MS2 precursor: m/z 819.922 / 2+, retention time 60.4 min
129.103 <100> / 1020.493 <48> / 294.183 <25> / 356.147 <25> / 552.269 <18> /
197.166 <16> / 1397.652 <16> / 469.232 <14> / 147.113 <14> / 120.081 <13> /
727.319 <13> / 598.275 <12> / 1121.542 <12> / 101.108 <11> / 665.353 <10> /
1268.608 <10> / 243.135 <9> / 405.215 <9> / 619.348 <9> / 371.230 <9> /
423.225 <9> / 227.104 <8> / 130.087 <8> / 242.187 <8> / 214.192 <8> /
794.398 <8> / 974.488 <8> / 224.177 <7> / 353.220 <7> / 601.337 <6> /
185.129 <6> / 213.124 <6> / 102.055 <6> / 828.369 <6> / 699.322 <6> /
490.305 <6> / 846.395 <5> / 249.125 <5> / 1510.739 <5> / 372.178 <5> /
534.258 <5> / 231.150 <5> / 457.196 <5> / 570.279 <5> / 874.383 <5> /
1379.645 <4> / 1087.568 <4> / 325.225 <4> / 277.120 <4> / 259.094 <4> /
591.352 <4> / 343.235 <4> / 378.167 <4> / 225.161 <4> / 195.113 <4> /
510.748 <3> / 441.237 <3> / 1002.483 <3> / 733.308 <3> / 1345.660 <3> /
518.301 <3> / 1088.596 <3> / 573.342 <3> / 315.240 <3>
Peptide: KIEFTPEQ[Deamidated]IEEFK
Posterior probability: 99%
Mods: deamidation on Q8
Molecular formula: C76H115N15O25
Backbone bonds with an ion: 11 of 12
Species: Homo sapiens
Measured neutral mass: 1637.829 Da
Annotation: 101.108 a1, 102.055 imm. E, 120.081 imm. F, 129.103 y1-H2O, 130.087 y1-NH3, 147.113 y1, 214.192 a2, 224.177 b2-H2O, 225.161 b2-NH3, 227.104 PE internal, 242.187 b2, 243.135 IE internal, 249.125 FT internal, 259.094 EQ[Deamidated] internal, 277.120 EF internal, 294.183 y2, 343.235 a3, 353.220 b3-H2O, 356.147 PEQ[Deamidated] internal, 371.230 b3, 372.178 EQ[Deamidated]I internal, 378.167 EFT internal, 405.215 y3-H2O, 423.225 y3, 457.196 TPEQ[Deamidated] internal, 469.232 PEQ[Deamidated]I internal, 490.305 a4, 510.748 y8++, 518.301 b4, 534.258 y4-H2O, 552.269 y4, 591.352 a5, 598.275 PEQ[Deamidated]IE internal, 601.337 b5-H2O, 619.348 b5, 665.353 y5, 727.319 PEQ[Deamidated]IEE internal, 794.398 y6, 974.488 b8, 1002.483 y8-H2O, 1020.493 y8, 1087.568 b9, 1121.542 y9, 1268.608 y10, 1345.660 b11, 1379.645 y11-H2O, 1397.652 y11, 1510.739 y12

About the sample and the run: Taxon: Homo sapiens. Conditions of this sample: clinical group: histologically normal; time: adult; material: heart; extract: basic reversed-phase peptide fractionation; method: basic reversed-phase fractionation, LTQ Orbitrap Velos; fraction: 14. The method of fragmentation was HCD.